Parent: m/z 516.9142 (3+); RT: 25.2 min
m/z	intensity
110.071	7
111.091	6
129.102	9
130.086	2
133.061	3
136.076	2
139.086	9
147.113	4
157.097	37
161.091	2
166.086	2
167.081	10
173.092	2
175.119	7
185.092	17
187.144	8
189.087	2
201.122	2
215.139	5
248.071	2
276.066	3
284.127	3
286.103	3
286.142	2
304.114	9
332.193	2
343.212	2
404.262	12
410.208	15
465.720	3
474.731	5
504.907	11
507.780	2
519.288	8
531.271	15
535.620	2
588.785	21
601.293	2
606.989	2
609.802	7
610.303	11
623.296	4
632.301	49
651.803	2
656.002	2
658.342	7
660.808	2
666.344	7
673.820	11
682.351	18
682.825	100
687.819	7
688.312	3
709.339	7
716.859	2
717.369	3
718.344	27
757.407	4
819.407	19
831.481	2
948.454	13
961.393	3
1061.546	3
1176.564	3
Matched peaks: imm(H) at 110.071, imm(Y) at 136.076, a(2)+ at 157.097, int(TS-CO) at 161.091, b(2)-H2O+ at 167.081, int(AT) at 173.092, y(1)+ at 175.119, b(2)+ at 185.092, int(TS) at 189.087, int(TSD-H2O) at 286.103, b(3)+ at 286.142, int(TSD) at 304.114, y(3)+ at 404.262, y(6)++ at 410.208, y(7)-H2O++ at 465.720, y(7)++ at 474.731, y(4)+ at 519.288, y(8)++ at 531.271, y(9)++ at 588.785, y(10)-H2O++ at 623.296, y(10)++ at 632.301, y(11)-H2O++ at 673.820, y(5)+ at 682.351, y(11)++ at 682.825, y(12)-H2O++ at 709.339, y(12)++ at 718.344, y(6)+ at 819.407, y(7)+ at 948.454, y(8)+ at 1061.546, y(9)+ at 1176.564
Top hit: [Acetyl]-AATSDLEHYDKTR
Conf.: confident, 99%
Lower-ranked matches: none
Mods: acetylation on the N-terminus
Elemental formula: C65H101N19O25
Monoisotopic mass: 1547.7216 Da
Error: -0.5 ppm
Share of listed intensity explained: 75%
Cleavages seen: 11 of 12
Source protein: Nucleobindin-2 (NUCB2, P80303)
Species: Homo sapiens
Precursor neutral mass: 1547.721 Da
Residues the ladder does not order: K11-T12

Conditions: Species of origin: Homo sapiens. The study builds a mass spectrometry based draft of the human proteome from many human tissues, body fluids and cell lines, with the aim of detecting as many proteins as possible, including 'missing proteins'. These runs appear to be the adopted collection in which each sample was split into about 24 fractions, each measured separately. Protease: trypsin. Fragmentation = HCD.